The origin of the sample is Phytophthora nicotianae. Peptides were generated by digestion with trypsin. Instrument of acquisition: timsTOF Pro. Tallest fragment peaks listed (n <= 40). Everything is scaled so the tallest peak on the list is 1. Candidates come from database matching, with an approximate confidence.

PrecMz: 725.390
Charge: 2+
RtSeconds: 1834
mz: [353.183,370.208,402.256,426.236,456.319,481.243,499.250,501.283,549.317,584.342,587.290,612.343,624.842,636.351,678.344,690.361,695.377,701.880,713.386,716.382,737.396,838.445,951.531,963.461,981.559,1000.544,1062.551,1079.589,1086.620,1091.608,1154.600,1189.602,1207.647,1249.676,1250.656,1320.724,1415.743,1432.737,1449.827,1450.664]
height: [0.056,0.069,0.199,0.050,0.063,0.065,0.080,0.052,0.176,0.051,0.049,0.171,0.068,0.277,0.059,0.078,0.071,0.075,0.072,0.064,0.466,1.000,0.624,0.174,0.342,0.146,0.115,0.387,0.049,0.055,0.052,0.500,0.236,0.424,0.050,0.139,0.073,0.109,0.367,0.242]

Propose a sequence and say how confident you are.
1) ELQQLTTSFGGLR - 99%

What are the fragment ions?
y8 = 838.445; y9 = 951.531; y7 = 737.396; y10 = 1079.589; y6 = 636.351; y11 = 1207.647; y5 = 549.317; b5 = 612.343; y12 = 1320.724; b4 = 499.250; b6 = 713.386; b6-H2O = 695.377; internal-LQQ = 370.208; b4-H2O = 481.243; parent-H2O++ = 716.382; b3-H2O = 353.183; a5 = 584.342

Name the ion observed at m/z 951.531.
The annotation at m/z 951.531 is y9, which stands for the last 9 residues (LTTSFGGLR), charge 1+.